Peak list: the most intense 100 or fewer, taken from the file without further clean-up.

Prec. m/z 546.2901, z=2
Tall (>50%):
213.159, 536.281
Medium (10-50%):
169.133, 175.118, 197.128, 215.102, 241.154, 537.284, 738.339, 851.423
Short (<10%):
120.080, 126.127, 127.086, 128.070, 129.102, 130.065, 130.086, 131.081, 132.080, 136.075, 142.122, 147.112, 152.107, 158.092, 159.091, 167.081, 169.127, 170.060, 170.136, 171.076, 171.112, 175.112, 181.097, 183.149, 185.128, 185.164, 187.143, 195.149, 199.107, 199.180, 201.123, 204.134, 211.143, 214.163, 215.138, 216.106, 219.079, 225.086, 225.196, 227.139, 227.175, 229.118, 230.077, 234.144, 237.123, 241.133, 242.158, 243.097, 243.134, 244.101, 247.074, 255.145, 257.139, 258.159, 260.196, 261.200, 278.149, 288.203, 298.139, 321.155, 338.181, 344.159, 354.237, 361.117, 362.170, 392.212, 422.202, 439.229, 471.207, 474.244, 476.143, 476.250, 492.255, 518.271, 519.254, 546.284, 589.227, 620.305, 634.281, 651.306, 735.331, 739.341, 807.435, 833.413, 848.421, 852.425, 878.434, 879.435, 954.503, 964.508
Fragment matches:
128.070 b1
136.075 imm Y
158.092 y1-NH3
171.112 int(PT-CO)
175.118 y1
181.097 int(PT-H2O)
199.107 int(PT)
199.180 int(LL-CO)
201.123 int(LS)
213.159 a2
214.163 a2 isotope
227.175 int(LL)
241.154 b2
242.158 b2 isotope
321.155 y2-NH3
338.181 y2
344.159 int(PTY-H2O)
354.237 b3
362.170 int(PTY)
422.202 y3-NH3
439.229 y3
474.244 y8-NH3²⁺
518.271 y4-H2O
519.254 y4-NH3
536.281 y4
537.284 y4 isotope
634.281 y5-NH3
651.306 y5
738.339 y6
739.341 y6 isotope
833.413 y7-H2O
851.423 y7
852.425 y7 isotope
964.508 y8
Call: [+26.0157]-TLLSDPTYR - 0.90
Explained intensity: 65% | Bond coverage: 8 of 8 | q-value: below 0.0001 | From protein: Stress-induced-phosphoprotein 1 (STIP1, P31948) | Organism: Homo sapiens | Order taken from the database: none

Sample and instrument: The sample comes from Homo sapiens. The study characterises S656, a molecular glue degrader that drives CRL4-dependent degradation of cyclin K, found in a phenotypic screen of primary acute myeloid leukemia specimens. Whole-proteome mass spectrometry compared OCI-AML5 cells treated for 5 hours with 8 µM S656 or DMSO vehicle in biological triplicate. The sample: strain: OCI-AML5; material: cells. Digestion protease: trypsin. The instrument in this experiment was Q Exactive HF; ions were fragmented by HCD.